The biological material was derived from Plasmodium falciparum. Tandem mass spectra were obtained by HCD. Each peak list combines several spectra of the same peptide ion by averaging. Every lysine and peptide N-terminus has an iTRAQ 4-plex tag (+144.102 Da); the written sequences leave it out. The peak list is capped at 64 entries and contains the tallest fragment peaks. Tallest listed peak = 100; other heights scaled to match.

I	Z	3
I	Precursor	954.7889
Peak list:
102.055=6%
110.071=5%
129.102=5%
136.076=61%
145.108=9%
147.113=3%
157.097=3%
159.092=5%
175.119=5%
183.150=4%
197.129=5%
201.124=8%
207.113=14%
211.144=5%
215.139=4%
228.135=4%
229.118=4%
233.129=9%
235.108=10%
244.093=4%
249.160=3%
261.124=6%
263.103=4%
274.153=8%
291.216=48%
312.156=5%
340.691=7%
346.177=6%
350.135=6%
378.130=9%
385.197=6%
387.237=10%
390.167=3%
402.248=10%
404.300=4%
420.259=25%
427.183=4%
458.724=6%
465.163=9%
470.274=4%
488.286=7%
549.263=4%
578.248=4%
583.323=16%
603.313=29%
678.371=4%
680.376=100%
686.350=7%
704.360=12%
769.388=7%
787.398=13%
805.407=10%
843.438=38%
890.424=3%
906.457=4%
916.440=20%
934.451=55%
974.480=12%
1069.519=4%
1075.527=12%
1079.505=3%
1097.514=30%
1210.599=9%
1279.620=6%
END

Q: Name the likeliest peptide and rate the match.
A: EITDTTEYLSFDDLTMYPYEK
ID confidence: confident, 99%
Other possibilities: none

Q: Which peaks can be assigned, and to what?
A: 102.055 -> immonium E, 136.076 -> immonium Y, 145.108 -> cleaved tag, 197.129 -> internal IT-H2O, 201.124 -> internal LS, 207.113 -> internal SF-CO, 215.139 -> internal IT, 229.118 -> internal DL, 233.129 -> internal YP-CO, 235.108 -> internal SF, 261.124 -> internal YP, 263.103 -> internal FD, 274.153 -> b1, 291.216 -> y1, 340.691 -> y4²⁺, 346.177 -> internal LTM, 350.135 -> internal SFD, 378.130 -> internal FDD, 387.237 -> b2, 390.167 -> internal PYE, 402.248 -> y2-H2O, 420.259 -> y2, 465.163 -> internal SFDD, 470.274 -> b3-H2O, 488.286 -> b3, 583.323 -> y3, 603.313 -> b4, 680.376 -> y4, 686.350 -> b5-H2O, 704.360 -> b5, 787.398 -> b6-H2O, 805.407 -> b6, 843.438 -> y5, 906.457 -> a7, 916.440 -> b7-H2O, 934.451 -> b7, 974.480 -> y6, 1069.519 -> a8, 1075.527 -> y7, 1079.505 -> b8-H2O, 1097.514 -> b8, 1210.599 -> b9, 1279.620 -> b10-H2O

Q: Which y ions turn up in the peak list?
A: y1, y2, y3, y4, y5, y6 and y7.

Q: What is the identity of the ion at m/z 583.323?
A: At m/z 583.323: y3, corresponding to the last 3 residues (YEK), charge 1+.

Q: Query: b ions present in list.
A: b1, b2, b3, b4, b5, b6, b7, b8 and b9.